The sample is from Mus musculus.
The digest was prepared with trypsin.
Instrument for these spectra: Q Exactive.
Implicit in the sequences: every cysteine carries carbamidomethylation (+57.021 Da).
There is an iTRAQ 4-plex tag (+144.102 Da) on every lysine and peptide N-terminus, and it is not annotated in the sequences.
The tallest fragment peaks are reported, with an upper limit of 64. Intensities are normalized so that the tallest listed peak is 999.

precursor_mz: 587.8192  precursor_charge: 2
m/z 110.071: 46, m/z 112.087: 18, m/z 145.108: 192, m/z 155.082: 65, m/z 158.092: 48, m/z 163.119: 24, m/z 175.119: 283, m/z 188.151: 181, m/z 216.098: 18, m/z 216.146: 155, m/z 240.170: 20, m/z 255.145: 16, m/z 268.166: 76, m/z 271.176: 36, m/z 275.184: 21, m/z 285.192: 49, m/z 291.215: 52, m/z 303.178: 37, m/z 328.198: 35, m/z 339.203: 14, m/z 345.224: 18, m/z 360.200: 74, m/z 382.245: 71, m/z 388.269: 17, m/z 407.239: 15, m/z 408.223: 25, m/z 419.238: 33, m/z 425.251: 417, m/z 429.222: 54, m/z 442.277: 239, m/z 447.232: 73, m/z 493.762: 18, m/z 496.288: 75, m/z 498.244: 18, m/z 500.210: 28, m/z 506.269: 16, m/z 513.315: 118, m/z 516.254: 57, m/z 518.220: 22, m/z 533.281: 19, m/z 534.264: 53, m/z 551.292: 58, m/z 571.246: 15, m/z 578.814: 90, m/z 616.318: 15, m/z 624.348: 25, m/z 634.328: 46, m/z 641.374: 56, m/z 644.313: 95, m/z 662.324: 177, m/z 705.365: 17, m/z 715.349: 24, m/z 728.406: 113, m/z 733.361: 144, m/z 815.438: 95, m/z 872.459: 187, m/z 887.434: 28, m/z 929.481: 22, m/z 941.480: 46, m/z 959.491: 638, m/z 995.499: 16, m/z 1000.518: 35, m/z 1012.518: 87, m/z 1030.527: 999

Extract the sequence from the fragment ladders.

The precursor m/z of 587.8192 at charge 2+ translates to a neutral mass of 1173.624 Da.

For the y series, read from the C-terminus and start from water plus a proton (19.018):
y1 175.119: +156.101 = R
y3 345.224: +170.105 = a gap that could be A + V, or G + L/I
y4 442.277: +97.053 = P
y5 513.315: +71.038 = A
y6 641.374: +128.059 = Q
y7 728.406: +87.032 = S
y8 815.438: +87.032 = S
y9 872.459: +57.021 = G
y10 959.491: +87.032 = S
Step from the final y ion to the whole peptide (MH+): 215.14 = A with the terminal +144.10

b-ion ladder, read starting at the N-terminus, from a single proton (1.007):
b1 216.146: +215.139 = A with the terminal +144.10
b2 303.178: +87.032 = S
b3 360.200: +57.022 = G
b4 447.232: +87.032 = S
b5 534.264: +87.032 = S
b6 662.324: +128.060 = Q
b7 733.361: +71.037 = A
b9 887.434: +154.073 = a gap that could be G + P
b10 1000.518: +113.084 = L/I
From the last b ion up to MH+ less water: 156.10 = R

Between the cleavages of b 887.434 and y 345.224, by the precursor mass: 57.02 = G

We match the spectrum to ASGSSQAPGLR, calculated mass 1173.622 Da. The masses do not tell L from I, so that choice is not read from the ladders.

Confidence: near certain
Peak annotations: Imm-R-NH3 at 112.087 | intact tag at 145.108 | internal-PG at 155.082 | y1-NH3 at 158.092 | y1 at 175.119 | a1 at 188.151 | internal-SQ at 216.098 | b1 at 216.146 | internal-PGL at 268.166 | y2-NH3 at 271.176 | a2 at 275.184 | b2 at 303.178 | y3-NH3 at 328.198 | internal-APGL at 339.203 | y3 at 345.224 | b3 at 360.200 | y8(2+) at 408.223 | a4 at 419.238 | y4-NH3 at 425.251 | b4-H2O at 429.222 | y4 at 442.277 | b4 at 447.232 | y5-NH3 at 496.288 | a5 at 506.269 | y5 at 513.315 | b5-H2O at 516.254 | b5 at 534.264 | precursor-H2O(2+) at 578.814 | y6-NH3 at 624.348 | a6 at 634.328 | y6 at 641.374 | b6-H2O at 644.313 | b6 at 662.324 | a7 at 705.365 | b7-H2O at 715.349 | y7 at 728.406 | b7 at 733.361 | y8 at 815.438 | y9 at 872.459 | b9 at 887.434 | y10-H2O at 941.480 | y10 at 959.491 | b10 at 1000.518